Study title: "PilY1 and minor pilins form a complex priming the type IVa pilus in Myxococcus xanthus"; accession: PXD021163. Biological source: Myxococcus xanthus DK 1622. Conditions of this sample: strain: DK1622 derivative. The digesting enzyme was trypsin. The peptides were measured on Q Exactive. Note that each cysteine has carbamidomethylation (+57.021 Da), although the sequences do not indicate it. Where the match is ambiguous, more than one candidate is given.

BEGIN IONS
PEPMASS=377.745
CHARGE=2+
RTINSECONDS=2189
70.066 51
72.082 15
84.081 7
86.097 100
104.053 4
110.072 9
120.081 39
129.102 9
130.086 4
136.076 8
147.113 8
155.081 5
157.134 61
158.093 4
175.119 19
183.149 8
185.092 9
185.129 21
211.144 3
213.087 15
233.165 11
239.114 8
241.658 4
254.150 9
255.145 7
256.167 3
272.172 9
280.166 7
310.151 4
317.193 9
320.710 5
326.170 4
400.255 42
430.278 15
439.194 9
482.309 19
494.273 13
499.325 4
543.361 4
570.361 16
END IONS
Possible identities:
- ALAVPGVK: confident
Modifications: none; Matched intensity: 59%; Bonds covered: 4 of 7; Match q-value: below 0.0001; Protein match: Isoquinoline 1-oxidoreductase, beta subunit (iorB, Q1D2Y3); Taxon: Myxococcus xanthus; Measured neutral mass: 753.475 Da
Peak assignments:
immonium P: 70.066
immonium V: 72.082
immonium K-NH3: 84.081
immonium L/I: 86.097
y1-H2O: 129.102
y1-NH3: 130.086
y1: 147.113
int. PG: 155.081
a2: 157.134
b2: 185.129
int. VPG: 254.150
b3: 256.167
y4: 400.255
y5: 499.325
y6: 570.361